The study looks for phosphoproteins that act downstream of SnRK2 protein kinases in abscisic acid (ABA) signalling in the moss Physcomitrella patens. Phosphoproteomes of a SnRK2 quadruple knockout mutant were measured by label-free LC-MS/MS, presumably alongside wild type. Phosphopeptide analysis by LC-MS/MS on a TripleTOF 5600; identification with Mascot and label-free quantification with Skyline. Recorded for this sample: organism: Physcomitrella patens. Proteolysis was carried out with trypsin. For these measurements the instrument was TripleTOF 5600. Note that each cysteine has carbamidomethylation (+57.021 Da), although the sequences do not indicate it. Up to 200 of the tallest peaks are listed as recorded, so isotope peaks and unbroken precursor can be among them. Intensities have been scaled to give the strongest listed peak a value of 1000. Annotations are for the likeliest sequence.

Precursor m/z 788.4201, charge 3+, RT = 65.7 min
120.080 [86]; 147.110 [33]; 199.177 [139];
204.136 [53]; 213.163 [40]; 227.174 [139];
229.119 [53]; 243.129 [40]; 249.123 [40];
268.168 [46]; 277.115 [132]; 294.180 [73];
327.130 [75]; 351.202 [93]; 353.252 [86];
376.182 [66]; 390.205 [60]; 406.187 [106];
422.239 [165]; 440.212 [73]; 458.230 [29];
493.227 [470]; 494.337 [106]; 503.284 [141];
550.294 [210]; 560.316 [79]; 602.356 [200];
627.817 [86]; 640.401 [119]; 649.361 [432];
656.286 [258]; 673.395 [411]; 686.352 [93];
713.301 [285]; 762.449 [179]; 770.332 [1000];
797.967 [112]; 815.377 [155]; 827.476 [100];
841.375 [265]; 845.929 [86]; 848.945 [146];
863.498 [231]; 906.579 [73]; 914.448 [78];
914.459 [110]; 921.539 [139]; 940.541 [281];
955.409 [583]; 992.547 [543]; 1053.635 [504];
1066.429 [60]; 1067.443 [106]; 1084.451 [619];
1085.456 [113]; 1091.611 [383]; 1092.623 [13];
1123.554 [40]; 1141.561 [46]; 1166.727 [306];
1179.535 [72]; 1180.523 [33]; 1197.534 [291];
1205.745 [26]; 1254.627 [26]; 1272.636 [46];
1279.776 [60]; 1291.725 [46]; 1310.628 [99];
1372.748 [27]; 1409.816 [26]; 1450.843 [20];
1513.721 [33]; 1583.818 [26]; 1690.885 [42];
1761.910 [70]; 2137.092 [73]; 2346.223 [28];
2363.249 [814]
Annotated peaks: 147.110 -> y1 | 204.136 -> y2 | 406.187 -> y4 | 493.227 -> y5 | 656.286 -> y6 | 713.301 -> y7 | 770.332 -> y8 | 841.375 -> y9 | 955.409 -> y10 | 1084.451 -> y11 | 1197.534 -> y12 | 1310.628 -> y13 | 1690.885 -> y17 | 845.929 -> y17++ | 1761.910 -> y18 | 2137.092 -> y21 | 227.174 -> b2 | 503.284 -> b4 | 602.356 -> b5 | 673.395 -> b6 | 940.541 -> b9 | 1053.635 -> b10 | 1166.727 -> b11 | 1066.429 -> y11-H2O | 1067.443 -> y11-NH3 | 1179.535 -> y12-H2O | 1180.523 -> y12-NH3 | 199.177 -> a2 | 2363.249 -> p | 229.119 -> int EV | 390.205 -> int LFE | 494.337 -> int PLGLL | 120.080 -> F immonium | 1085.456 -> y11 M+1
Top candidate: LLFEVAPLGLLIENAGGYSSDGK - 99%
Mods: none
Calculated mass: 2362.2420 Da
Precursor error: -1.5 ppm
Backbone bonds with an ion: 17 of 22
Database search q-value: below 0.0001
Neutral mass: 2362.238 Da
Order taken from the database: F3-E4, P7-G9, S20-D21